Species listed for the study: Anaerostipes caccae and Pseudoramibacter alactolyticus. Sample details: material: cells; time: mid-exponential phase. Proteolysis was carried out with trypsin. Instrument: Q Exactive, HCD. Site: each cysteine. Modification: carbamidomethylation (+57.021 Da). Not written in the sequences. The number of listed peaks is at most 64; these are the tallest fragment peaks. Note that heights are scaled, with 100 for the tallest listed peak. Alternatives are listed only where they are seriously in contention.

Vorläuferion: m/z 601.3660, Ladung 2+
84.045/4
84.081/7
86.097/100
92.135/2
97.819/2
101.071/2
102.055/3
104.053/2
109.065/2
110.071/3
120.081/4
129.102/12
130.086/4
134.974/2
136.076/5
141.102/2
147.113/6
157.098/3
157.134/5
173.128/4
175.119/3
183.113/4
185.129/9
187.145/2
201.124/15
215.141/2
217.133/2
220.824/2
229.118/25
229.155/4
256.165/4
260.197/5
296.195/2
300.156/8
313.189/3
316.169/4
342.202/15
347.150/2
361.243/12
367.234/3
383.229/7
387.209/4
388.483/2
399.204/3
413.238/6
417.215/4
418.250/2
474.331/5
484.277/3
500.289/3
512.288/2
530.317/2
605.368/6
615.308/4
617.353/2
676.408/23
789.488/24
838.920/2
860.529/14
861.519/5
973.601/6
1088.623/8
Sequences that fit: {"IDLAIAMITLK": "99%"}
Modifications: none
Formula: C55H100N12O15S
Precursor mass error: +1.9 ppm
Share of listed intensity explained: 75%
Bonds covered: 9 of 10
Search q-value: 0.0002
From protein: AICARFT/IMPCHase bienzyme (ANACAC_02685, B0MGH2)
Species: Anaerostipes caccae
Measured neutral mass: 1200.717 Da
Order not shown by the fragments: I1-D2
Identified fragments: imm. L/I 86.097; b2 229.118; y7 789.488; y6 676.408; b3 342.202; a2 201.124; y8 860.529; y3 361.243; y1-H2O 129.102; int LA 185.129; int DLA 300.156; imm. K-NH3 84.081; b4 413.238; y9 973.601; y5 605.368; y1 147.113; int LA-CO 157.134; y2 260.197; y4 474.331; int AMIT 417.215; int AIA 256.165; int IAM 316.169; int AIAM 387.209; y1-NH3 130.086; int IT 215.141; int IT-CO 187.145; imm. M 104.053